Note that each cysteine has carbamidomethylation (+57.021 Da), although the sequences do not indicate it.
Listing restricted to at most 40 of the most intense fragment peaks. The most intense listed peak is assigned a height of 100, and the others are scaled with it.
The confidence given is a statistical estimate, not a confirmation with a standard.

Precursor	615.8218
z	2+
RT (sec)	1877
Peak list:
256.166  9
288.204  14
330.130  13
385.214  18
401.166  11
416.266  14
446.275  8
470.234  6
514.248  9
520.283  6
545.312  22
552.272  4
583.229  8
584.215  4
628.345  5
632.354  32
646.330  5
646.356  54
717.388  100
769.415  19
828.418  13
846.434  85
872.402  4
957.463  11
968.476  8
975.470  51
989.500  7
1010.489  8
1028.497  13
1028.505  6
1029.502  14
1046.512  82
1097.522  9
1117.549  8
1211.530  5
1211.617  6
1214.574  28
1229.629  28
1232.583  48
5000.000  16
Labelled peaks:
288.204	y2
416.266	y3
545.312	y4
646.356	y5
717.388	y6
846.434	y7
975.470	y8
1046.512	y9
1117.549	y10
256.166	b3
385.214	b4
514.248	b5
628.345	y5-H2O
828.418	y7-H2O
957.463	y8-H2O
1028.497	y9-H2O
1029.502	y9-NH3
330.130	int AEE
401.166	int AAEE
Plausible peptides: {"LAAEEATEQLR": "confident"}
PTMs: none
Chemical formula: C51H87N15O20
Explained intensity: 67%
Backbone bonds with an ion: 9 of 10
Residues whose order the peaks leave open: L10-R11
Probably co-isolated: ENGYHWITGR [z=2] - y4 446.275, y5 632.354, y6 769.415, y8 989.500

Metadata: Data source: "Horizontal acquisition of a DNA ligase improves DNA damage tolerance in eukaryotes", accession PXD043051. Material from Adineta vaga was analysed. The sample: material: whole animal soluble protein extract. The proteins underwent trypsin digestion. The spectra were recorded on timsTOF Pro.